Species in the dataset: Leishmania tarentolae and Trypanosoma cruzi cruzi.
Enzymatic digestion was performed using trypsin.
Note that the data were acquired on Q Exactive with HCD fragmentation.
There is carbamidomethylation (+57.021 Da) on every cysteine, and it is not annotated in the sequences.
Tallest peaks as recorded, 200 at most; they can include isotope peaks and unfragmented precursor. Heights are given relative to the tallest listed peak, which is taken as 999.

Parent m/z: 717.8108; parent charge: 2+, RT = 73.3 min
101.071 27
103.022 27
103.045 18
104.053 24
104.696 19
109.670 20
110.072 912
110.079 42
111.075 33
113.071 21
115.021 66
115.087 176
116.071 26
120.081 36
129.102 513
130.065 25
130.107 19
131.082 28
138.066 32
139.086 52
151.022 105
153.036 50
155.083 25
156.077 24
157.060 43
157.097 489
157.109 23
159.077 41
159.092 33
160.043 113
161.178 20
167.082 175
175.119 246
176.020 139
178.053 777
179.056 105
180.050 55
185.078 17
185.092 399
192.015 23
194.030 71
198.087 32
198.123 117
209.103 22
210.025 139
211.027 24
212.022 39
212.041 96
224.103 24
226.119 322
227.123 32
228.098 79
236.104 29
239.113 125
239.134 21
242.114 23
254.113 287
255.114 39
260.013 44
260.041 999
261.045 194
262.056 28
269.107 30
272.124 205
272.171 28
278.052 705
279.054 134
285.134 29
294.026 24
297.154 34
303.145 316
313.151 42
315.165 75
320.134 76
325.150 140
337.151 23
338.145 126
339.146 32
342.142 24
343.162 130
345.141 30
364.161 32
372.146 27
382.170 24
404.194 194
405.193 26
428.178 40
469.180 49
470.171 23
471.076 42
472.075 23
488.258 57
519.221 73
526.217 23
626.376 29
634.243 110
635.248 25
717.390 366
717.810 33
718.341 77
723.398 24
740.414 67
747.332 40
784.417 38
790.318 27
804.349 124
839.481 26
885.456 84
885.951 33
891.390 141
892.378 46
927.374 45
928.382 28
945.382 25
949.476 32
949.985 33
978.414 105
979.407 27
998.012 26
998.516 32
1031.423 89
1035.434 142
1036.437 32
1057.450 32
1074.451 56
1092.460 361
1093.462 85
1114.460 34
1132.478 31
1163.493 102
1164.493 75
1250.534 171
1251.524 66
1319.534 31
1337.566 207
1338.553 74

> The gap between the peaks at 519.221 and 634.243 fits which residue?
For a gap of 115.022, the match is aspartate (D), with residue mass 115.027.

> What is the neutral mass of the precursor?
1433.607 Da, where the mass equals 2 times (m/z − 1.00728).

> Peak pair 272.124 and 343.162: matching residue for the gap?
The difference is 71.038, which corresponds to alanine (A), residue mass 71.037.

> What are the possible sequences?
PSSAGGSSGLDDTHF
Confidence in the match: secure

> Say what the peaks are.
110.07 immonium H, 111.08 immonium H 13C, 120.08 immonium F, 131.08 SA-CO internal, 157.10 a2, 159.08 SA internal, 167.08 b2-H2O, 185.09 b2, 239.11 TH internal, 254.11 b3-H2O, 255.11 b3-H2O 13C, 272.12 b3, 285.13 y2-H2O, 303.15 y2, 315.17 a4, 325.15 b4-H2O, 343.16 b4, 382.17 b5-H2O, 404.19 y3, 405.19 y3 13C, 519.22 y4, 634.24 y5, 635.25 y5 13C, 717.81 parent++, 747.33 y6, 804.35 y7, 891.39 y8, 978.41 y9, 1031.42 b12, 1035.43 y10, 1036.44 y10 13C, 1074.45 y11-H2O, 1092.46 y11, 1093.46 y11 13C, 1114.46 b13-H2O, 1132.48 b13, 1163.49 y12, 1164.49 y12 13C, 1250.53 y13, 1319.53 y14-H2O, 1337.57 y14

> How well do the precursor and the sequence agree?
Error +0.8 ppm vs. calculated m/z 717.8102.